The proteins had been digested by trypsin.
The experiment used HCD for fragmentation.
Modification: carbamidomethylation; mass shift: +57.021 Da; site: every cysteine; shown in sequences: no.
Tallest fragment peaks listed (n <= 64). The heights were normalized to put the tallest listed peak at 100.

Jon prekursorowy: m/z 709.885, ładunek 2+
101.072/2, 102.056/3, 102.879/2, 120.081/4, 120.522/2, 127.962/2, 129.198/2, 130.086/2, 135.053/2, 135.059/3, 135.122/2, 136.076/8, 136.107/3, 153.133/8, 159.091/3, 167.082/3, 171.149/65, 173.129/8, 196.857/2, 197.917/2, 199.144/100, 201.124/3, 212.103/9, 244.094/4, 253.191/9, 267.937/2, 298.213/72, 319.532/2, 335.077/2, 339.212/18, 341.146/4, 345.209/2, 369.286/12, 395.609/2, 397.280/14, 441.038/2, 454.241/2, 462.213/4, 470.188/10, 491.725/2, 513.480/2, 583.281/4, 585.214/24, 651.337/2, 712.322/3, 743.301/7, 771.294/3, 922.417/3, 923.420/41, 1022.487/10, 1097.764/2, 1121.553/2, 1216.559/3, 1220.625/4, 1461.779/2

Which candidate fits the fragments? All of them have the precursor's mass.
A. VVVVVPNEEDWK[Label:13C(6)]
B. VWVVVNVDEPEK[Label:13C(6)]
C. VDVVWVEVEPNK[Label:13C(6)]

The answer is A.

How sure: 99%
Fragment annotation: 102.06 imm(E) | 135.12 y1-H2O | 136.11 y1-NH3 | 153.13 y1 | 159.09 imm(W) | 171.15 a2 | 199.14 b2 | 212.10 internal-PN | 244.09 internal-NE | 298.21 b3 | 339.21 y2 | 341.15 internal-PNE | 369.29 a4 | 397.28 b4 | 454.24 y3 | 462.21 y7(2+) | 470.19 internal-PNEE | 583.28 y4 | 585.21 internal-PNEED | 712.32 y5 | 771.29 internal-PNEEDW | 923.42 y7 | 1022.49 y8 | 1121.55 y9 | 1220.63 y10